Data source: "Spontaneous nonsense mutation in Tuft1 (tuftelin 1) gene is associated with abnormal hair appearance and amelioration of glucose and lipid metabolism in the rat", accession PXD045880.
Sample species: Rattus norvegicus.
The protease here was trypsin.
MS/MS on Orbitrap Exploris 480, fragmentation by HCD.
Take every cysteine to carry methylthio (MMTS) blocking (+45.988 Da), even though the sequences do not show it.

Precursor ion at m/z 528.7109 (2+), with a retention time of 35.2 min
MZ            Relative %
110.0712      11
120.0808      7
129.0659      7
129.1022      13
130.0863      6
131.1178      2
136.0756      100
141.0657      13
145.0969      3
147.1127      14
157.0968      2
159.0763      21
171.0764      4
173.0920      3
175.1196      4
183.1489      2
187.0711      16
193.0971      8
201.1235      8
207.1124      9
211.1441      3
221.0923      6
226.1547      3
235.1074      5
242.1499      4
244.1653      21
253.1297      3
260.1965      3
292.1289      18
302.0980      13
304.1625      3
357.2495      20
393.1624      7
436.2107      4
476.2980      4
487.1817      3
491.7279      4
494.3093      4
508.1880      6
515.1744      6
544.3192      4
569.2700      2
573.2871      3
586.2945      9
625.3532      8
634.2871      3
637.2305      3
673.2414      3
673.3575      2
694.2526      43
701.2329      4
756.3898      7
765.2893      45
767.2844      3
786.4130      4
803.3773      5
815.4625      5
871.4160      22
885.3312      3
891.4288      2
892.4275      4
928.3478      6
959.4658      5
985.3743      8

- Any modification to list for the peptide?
  None to report.

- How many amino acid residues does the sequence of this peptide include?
  10 residues long.

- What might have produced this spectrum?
  AGYAGEDCPK, 0.99

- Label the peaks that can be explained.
  129.0659 b(2)
129.1022 y(1)-H2O
130.0863 y(1)-NH3
136.0756 imm. Y
147.1127 y(1)
159.0763 internal GE-CO
187.0711 internal GE
193.0971 internal GY-CO
207.1124 internal YA-CO
221.0923 internal GY
226.1547 y(2)-H2O
235.1074 internal YA
244.1653 y(2)
292.1289 b(3)
302.0980 internal GED
393.1624 y(3)
508.1880 y(4)
637.2305 y(5)
694.2526 y(6)
765.2893 y(7)
928.3478 y(8)
985.3743 y(9)

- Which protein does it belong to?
  Actin-like protein 6B (Actl6b, P86173), residues 25 to 34 (not unique: other genes encoding it, 2).